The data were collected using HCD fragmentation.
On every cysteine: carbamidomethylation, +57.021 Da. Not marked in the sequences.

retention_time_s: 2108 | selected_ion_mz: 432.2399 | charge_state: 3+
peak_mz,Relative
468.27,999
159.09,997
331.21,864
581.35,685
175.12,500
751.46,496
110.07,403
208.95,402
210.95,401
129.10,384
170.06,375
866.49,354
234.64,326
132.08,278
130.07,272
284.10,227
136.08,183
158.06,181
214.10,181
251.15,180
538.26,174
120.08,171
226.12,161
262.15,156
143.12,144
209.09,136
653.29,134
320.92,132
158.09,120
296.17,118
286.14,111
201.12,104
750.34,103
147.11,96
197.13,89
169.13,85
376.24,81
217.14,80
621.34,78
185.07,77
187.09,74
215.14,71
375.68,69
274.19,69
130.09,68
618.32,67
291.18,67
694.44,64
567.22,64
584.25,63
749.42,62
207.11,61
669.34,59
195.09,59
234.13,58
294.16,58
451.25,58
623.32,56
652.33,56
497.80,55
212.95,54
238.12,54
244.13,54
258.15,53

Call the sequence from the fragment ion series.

The precursor at m/z 432.2399 with charge 3+ has a neutral mass of 1293.698 Da.

The y-ion series, read from the C-terminus, with a start of 19.018 (water plus a proton):
y1 175.12: +156.10 = R
y2 274.19: +99.07 = V
y3 331.21: +57.02 = G
y4 468.27: +137.06 = H
y5 581.35: +113.08 = L/I
y6 694.44: +113.09 = L/I
y7 751.46: +57.02 = G
y8 866.49: +115.03 = D
Gap from the last y ion to MH+: 428.22 = a gap, not read here

Putting the steps together: <gap 428.22>DGLLHGVR. This is not a full sequence. L stands for leucine or isoleucine, which have the same mass.

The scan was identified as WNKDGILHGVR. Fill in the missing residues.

428.22 Da is WNK, whose residues add up to 428.217.
Calculated mass 1293.694 Da; observed 1293.698 Da.

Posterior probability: 99%
Interpreted peaks: 175.12 -> y1 | 274.19 -> y2 | 331.21 -> y3 | 468.27 -> y4 | 234.64 -> y4++ | 581.35 -> y5 | 291.18 -> y5++ | 694.44 -> y6 | 751.46 -> y7 | 376.24 -> y7++ | 866.49 -> y8 | 497.80 -> y9++ | 158.09 -> y1-NH3 | 284.10 -> b2-NH3 | 584.25 -> b5-NH3 | 195.09 -> int. HG | 244.13 -> int. KD | 251.15 -> int. LH | 286.14 -> int. DGI | 294.16 -> int. HGV | 110.07 -> Imm-H | 159.09 -> Imm-W